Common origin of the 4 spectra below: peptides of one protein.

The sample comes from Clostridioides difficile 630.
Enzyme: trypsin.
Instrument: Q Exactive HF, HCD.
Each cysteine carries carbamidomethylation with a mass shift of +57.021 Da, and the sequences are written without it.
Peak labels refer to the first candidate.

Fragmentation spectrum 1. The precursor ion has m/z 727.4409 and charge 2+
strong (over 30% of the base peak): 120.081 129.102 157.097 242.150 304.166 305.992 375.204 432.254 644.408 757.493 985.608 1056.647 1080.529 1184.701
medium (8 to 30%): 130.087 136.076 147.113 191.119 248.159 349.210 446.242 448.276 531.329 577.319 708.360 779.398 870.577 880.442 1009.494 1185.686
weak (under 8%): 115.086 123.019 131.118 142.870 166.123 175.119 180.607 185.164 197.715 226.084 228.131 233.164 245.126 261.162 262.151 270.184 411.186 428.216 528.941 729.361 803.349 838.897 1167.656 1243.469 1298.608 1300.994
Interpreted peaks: 175.119 y(1) +R; 262.151 y(2) +S; 432.254 y(4) +GI; 531.329 y(5) +V; 644.408 y(6) +L; 757.493 y(7) +I; 870.577 y(8) +I; 985.608 y(9) +D; 1056.647 y(10) +A; 1184.701 y(11) +Q; 157.097 b(2) +GV; 270.184 b(3) +L; 245.126 y(2)-NH3; 129.102 a(2); 242.150 int. LQ; 428.216 int. LQAD
Likeliest peptide: GVLQADIILVGISR 0.99

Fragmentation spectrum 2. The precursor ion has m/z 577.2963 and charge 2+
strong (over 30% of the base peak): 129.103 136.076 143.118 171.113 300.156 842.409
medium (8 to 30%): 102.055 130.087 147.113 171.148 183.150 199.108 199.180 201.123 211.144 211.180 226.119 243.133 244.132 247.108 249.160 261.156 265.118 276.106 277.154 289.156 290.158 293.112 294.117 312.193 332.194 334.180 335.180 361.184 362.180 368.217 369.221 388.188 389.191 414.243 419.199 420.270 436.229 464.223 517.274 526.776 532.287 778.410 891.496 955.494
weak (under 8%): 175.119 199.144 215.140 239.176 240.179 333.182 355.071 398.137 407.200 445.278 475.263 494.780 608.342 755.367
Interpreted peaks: 147.113 y(1) +K; 261.156 y(2) +N; 332.194 y(3) +A; 445.278 y(4) +L; 608.342 y(5) +Y; 842.409 y(7) +SM(+15.99); 955.494 y(8) +L; 526.776 y(9)^2+ +P; 199.108 b(2) +TP; 312.193 b(3) +L; 129.103 y(1)-H2O; 130.087 y(1)-NH3; 244.132 y(2)-NH3; 778.410 y(7)-CH4SO; 891.496 y(8)-CH4SO; 494.780 y(9)-CH4SO^2+; 171.113 a(2); 398.137 int. SM(+15.99)Y; 136.076 Imm-Y
Likeliest peptide: TPLSM(+15.99)YLANK 0.90

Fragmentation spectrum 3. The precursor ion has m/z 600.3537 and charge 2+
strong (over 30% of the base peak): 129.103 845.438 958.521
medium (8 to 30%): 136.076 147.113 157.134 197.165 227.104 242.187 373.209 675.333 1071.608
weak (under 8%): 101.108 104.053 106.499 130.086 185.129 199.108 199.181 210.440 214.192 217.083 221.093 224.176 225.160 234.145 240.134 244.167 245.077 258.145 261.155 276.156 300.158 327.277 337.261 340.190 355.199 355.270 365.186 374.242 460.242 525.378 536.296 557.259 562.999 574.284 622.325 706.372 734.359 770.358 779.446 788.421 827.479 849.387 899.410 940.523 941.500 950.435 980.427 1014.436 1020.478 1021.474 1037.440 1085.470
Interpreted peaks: 147.113 y(1) +K; 276.156 y(2) +E; 373.209 y(3) +P; 460.242 y(4) +S; 574.284 y(5) +N; 675.333 y(6) +T; 788.421 y(7) +L; 845.438 y(8) +G; 958.521 y(9) +I; 1071.608 y(10) +I; 242.187 b(2) +KI; 355.270 b(3) +I; 525.378 b(5) +GL; 129.103 y(1)-H2O; 130.086 y(1)-NH3; 258.145 y(2)-H2O; 355.199 y(3)-H2O; 557.259 y(5)-NH3; 941.500 y(9)-NH3; 224.176 b(2)-H2O; 225.160 b(2)-NH3; 337.261 b(3)-H2O; 101.108 a(1); 214.192 a(2); 327.277 a(3); 199.108 int. PE-CO; 227.104 int. PE
Likeliest peptide: KIIGLTNSPEK 0.99

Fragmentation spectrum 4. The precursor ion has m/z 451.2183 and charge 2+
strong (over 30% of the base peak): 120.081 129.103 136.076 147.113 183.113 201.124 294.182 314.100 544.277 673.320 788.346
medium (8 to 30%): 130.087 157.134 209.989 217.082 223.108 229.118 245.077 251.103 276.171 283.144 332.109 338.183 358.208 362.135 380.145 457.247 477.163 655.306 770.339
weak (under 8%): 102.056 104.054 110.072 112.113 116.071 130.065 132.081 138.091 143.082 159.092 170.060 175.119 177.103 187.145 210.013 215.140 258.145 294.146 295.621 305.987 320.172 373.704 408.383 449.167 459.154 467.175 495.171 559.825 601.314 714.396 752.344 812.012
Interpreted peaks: 147.113 y(1) +K; 294.182 y(2) +F; 457.247 y(3) +Y; 544.277 y(4) +S; 673.320 y(5) +E; 788.346 y(6) +D; 229.118 b(2) +LD; 129.103 y(1)-H2O; 130.087 y(1)-NH3; 276.171 y(2)-H2O; 655.306 y(5)-H2O; 770.339 y(6)-H2O; 201.124 a(2); 217.082 int. ES; 223.108 int. SY-CO; 245.077 int. DE; 251.103 int. SY; 314.100 int. DES-H2O; 332.109 int. DES; 362.135 int. ESY-H2O; 380.145 int. ESY; 495.171 int. DESY; 102.056 Imm-E; 120.081 Imm-F; 136.076 Imm-Y
Likeliest peptide: LDESYFK 0.99

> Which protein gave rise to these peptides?
Putative pyruvate, phosphate dikinase regulatory protein (CD630_24110, Q181Z6).

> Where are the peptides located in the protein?
LDESYFK (117-123), GVLQADIILVGISR (142-155), TPLSMYLANK (159-168), KIIGLTNSPEK (194-204).

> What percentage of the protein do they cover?
The peptides cover 42 of the 280 residues, i.e. 15%.